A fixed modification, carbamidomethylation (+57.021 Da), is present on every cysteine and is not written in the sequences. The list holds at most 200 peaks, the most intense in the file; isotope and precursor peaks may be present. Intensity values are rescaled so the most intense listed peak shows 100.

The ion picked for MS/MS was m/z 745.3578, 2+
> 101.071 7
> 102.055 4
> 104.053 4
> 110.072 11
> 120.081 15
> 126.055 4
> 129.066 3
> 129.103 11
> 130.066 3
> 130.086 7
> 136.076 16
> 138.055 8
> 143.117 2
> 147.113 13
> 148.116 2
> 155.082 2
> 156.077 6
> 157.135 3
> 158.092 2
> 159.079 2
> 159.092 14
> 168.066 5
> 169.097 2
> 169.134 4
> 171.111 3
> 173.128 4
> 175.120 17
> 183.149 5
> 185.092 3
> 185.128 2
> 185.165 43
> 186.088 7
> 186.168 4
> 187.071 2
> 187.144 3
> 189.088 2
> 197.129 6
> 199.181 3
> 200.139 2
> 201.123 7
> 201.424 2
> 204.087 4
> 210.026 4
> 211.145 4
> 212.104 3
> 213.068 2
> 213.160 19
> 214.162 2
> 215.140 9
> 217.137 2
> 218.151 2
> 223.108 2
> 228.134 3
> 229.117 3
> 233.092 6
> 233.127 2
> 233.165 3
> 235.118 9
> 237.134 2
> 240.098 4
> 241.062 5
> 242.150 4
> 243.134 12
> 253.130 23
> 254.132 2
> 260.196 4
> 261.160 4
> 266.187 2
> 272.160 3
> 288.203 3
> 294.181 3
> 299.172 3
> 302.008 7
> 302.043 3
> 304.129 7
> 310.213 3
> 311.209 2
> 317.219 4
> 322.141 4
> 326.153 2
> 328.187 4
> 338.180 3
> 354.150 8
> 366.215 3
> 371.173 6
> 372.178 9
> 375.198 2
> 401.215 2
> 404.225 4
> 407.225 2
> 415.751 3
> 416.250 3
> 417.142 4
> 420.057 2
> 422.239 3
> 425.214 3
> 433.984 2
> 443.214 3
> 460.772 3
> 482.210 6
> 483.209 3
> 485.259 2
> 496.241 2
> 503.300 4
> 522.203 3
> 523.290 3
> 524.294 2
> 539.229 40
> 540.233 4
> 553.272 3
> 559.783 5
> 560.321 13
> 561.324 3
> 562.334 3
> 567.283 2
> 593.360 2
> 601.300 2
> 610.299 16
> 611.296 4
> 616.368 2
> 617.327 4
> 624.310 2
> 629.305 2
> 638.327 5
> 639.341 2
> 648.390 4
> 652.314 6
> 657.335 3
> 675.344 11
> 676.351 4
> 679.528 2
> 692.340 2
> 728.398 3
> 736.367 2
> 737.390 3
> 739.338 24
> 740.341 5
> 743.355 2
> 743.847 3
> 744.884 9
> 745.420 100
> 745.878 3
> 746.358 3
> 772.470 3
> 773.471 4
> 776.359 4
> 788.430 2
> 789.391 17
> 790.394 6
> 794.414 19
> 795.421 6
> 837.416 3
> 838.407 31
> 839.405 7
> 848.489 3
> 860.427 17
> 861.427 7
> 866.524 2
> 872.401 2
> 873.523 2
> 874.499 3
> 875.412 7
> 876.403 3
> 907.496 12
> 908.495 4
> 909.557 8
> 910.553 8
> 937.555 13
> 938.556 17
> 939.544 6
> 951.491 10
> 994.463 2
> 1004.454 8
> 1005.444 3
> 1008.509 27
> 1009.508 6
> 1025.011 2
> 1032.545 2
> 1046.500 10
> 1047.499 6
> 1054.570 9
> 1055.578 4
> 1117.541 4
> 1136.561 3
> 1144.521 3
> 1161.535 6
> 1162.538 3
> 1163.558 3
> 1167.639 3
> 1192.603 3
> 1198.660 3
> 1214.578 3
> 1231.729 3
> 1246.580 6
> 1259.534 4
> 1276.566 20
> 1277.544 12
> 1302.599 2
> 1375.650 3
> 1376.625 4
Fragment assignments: 147.113 y1, 260.196 y2, 317.219 y3, 503.300 y4, 560.321 y5, 675.344 y6, 338.180 y6^2, 789.391 y7, 860.427 y8, 1046.500 y9, 1161.535 y10, 1276.566 y11, 213.160 b2, 328.187 b3, 443.214 b4, 129.103 y1-H2O, 130.086 y1-NH3, 657.335 y6-H2O, 1144.521 y10-NH3, 1259.534 y11-NH3, 185.165 a2, 417.142 int DDW, 159.092 imm W, 148.116 y1 isotope, 186.168 a2 isotope, 214.162 b2 isotope, 561.324 y5 isotope, 676.351 y6 isotope, 790.394 y7 isotope, 861.427 y8 isotope, 1047.499 y9 isotope, 1162.538 y10 isotope
Sequences that fit:
1. IVDDWANDGWGLK at M+1 (90%)
Modified residues: none
Molecular formula: C68H97N17O21
Bonds covered: 11 of 12
Precursor neutral mass: 1488.701 Da (M+1 peak)
Order not fixed by the main ion series: I1-V2

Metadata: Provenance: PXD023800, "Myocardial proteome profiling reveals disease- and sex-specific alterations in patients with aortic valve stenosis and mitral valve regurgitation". This one is from Homo sapiens. Sample conditions: run type: pooled QC; method: Q Exactive HF-X, label-free data-dependent acquisition, unfractionated. The digesting enzyme was trypsin. How were the ions fragmented? By HCD.